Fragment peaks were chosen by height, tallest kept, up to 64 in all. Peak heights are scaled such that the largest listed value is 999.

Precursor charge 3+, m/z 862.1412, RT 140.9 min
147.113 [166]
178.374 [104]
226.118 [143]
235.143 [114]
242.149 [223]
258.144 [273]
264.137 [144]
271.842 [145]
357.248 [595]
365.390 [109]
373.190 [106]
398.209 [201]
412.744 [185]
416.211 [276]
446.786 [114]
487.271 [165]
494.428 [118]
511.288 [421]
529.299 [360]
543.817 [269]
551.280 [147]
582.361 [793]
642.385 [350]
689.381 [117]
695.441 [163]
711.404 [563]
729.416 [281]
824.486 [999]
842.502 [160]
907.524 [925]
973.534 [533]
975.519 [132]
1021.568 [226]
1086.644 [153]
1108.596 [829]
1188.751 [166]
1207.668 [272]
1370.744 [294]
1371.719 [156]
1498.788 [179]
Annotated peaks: 824.486 (b8-H2O+), 907.524 (y8+), 1108.596 (y10+), 582.361 (y5+), 357.248 (y3+), 711.404 (b7-H2O+), 973.534 (b9+), 511.288 (y9++), 529.299 (b5+), 642.385 (b6+), 1370.744 (y12+), 729.416 (b7+), 416.211 (b4+), 258.144 (b2+), 1207.668 (y11+), 1021.568 (y9+), 242.149 (int. IQ), 398.209 (b4-H2O+), 1498.788 (y13+), 147.113 (y1+), 695.441 (y6+), 842.502 (b8+), 551.280 (int. PDLPQ), 226.118 (int. PQ), 373.190 (int. MIQ)
Rank 1: (cam)-ISGTLLSLMIQYVSNPDLPQPLK
Match probability: 60%
Next best: another sequence or form (40%)
Precursor neutral mass: 2583.402 Da

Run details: The biological source of the sample is Arabidopsis thaliana. Peptides were generated by digestion with trypsin.